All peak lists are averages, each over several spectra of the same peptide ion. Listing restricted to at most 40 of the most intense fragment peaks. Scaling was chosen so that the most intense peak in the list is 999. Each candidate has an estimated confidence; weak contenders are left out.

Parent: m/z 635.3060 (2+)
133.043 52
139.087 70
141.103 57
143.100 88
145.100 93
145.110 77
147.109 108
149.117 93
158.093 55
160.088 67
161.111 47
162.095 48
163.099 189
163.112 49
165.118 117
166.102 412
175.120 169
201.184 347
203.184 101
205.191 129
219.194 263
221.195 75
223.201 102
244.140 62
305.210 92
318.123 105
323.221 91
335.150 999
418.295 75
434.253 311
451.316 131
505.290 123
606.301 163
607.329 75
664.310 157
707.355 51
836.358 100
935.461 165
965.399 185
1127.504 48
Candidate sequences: {"(+304.21)-EGDTLDC(+57.02)R": "99%"}
Modifications: an iTRAQ 8-plex tag on the N-terminus and carbamidomethylation on C7
Theoretical neutral mass: 1268.5974 Da
Matched intensity: 42%
Bond coverage: 5 of 7
Protein match: Uncharacterized lipoprotein YedD (yedD, P31063)
Taxon: Escherichia coli
Residues the ladder does not order: G2-D3, L5-D6
Explained peaks: C(cam) immonium at 133.04 | y1-NH3 at 158.09 | y1 at 175.12 | intact tag at 305.21 | y2-NH3 at 318.12 | y2 at 335.15 | b1 at 434.25 | b3 at 606.30 | y5 at 664.31 | b4 at 707.36 | y7 at 836.36 | b6 at 935.46

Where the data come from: Origin (species): Escherichia coli. Precursor fragmentation: HCD.